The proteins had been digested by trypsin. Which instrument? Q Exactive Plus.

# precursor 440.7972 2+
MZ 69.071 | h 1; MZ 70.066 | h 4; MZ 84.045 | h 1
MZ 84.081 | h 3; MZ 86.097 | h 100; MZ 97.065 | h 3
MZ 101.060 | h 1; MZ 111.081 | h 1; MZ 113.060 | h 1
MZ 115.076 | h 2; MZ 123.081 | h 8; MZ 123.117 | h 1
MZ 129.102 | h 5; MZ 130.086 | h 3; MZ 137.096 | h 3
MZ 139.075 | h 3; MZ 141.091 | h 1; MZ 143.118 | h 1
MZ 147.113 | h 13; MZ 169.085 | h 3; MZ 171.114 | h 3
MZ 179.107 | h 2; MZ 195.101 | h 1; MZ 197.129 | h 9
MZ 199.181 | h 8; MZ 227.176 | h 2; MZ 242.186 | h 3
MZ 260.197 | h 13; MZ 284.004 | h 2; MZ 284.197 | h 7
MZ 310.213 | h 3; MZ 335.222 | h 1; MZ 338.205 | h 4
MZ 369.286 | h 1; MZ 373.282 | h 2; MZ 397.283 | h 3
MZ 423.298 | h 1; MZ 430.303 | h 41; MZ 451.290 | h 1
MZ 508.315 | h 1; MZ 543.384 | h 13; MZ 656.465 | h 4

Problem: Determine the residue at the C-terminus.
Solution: Lysine [K].

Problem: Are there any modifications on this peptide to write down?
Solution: Yes, cyclisation to pyroglutamate on the N-terminus.

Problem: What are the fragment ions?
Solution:
| m/z | ion |
|---|---|
| 84.05 | a1 |
| 84.08 | immonium K-17 |
| 86.10 | immonium L/I |
| 129.10 | y1-18 |
| 130.09 | y1-17 |
| 143.12 | int(IG-28) |
| 147.11 | y1 |
| 171.11 | int(IG) |
| 197.13 | a2 |
| 199.18 | int(LL-28) |
| 227.18 | int(LL) |
| 242.19 | y2-18 |
| 260.20 | y2 |
| 284.20 | int(LIG) |
| 310.21 | a3 |
| 338.21 | b3 |
| 373.28 | y3 |
| 397.28 | int(LLIG) |
| 423.30 | a4 |
| 430.30 | y4 |
| 451.29 | b4 |
| 508.32 | b5 |
| 543.38 | y5 |
| 656.47 | y6 |

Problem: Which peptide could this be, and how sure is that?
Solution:
1. [Gln->pyro-Glu]-QLLIGLLK (very strong, 99%)

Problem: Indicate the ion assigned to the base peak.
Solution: m/z 86.097 is immonium L/I: the immonium ion of leucine or isoleucine.

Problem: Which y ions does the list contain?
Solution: y1, y2, y3, y4, y5 and y6.

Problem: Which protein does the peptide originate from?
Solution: Syndetin (Vps50, Q8CI71), residues 165 to 172.

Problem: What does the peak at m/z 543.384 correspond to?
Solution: The signal at m/z 543.384 is annotated y5: the last 5 residues (IGLLK), charge 1+.